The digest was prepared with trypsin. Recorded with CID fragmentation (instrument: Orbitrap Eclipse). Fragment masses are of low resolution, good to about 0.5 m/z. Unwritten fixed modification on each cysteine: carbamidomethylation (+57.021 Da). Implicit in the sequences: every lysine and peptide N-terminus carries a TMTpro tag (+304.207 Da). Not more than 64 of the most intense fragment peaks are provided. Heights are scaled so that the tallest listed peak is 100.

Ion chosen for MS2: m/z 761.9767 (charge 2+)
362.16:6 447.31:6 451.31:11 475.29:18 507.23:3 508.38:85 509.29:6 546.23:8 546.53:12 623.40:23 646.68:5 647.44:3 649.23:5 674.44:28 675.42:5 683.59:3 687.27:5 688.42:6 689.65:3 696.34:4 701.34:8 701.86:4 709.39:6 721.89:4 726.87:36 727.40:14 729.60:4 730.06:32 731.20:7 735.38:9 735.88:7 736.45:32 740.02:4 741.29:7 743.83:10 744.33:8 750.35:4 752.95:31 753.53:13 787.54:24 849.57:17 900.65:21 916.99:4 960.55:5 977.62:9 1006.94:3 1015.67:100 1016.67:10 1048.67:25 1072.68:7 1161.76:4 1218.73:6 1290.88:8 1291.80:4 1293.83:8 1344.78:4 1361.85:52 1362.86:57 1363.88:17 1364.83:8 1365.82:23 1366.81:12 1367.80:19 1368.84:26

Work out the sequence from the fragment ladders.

For the precursor at m/z 761.9767 in charge state 2+, the neutral mass is 1521.939 Da.

Series: y; read from: C-terminus; start: water plus a proton (19.018):
y1 451.31: +432.29 = K(+304.21)
y2 508.38: +57.07 = G
y3 623.40: +115.02 = D
y4 736.45: +113.05 = L/I
y5 849.57: +113.12 = L/I
y6 977.62: +128.05 = Q
y7 1048.67: +71.05 = A
y8 1161.76: +113.09 = L/I
Mass difference, last y ion to MH+: 361.19 = G with the terminal +304.21

b series, N-terminal end first, starting from the mass of a proton (1.007):
b1 362.16: +361.15 = G with the terminal +304.21
b2 475.29: +113.13 = L/I
b3 546.53: +71.24 = A
b4 674.44: +127.91 = Q
b5 787.54: +113.10 = L/I
b6 900.65: +113.11 = L/I
b7 1015.67: +115.02 = D
b8 1072.68: +57.01 = G
(MH+ - H2O) less the final b ion: 432.26 = K(+304.21)

GIAQILDGK is the matched peptide, and its calculated mass is 1521.938 Da. Telling L from I takes more than these masses.

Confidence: confident
What each peak is: 362.16 -> b1+ | 447.31 -> a2+ | 451.31 -> y1+ | 475.29 -> b2+ | 508.38 -> y2+ | 509.29 -> y2+ isotope | 546.53 -> b3+ | 623.40 -> y3+ | 674.44 -> b4+ | 675.42 -> b4+ isotope | 736.45 -> y4+ | 752.95 -> p-H2O++ | 787.54 -> b5+ | 849.57 -> y5+ | 900.65 -> b6+ | 960.55 -> y6-NH3+ | 977.62 -> y6+ | 1015.67 -> b7+ | 1016.67 -> b7+ isotope | 1048.67 -> y7+ | 1072.68 -> b8+ | 1161.76 -> y8+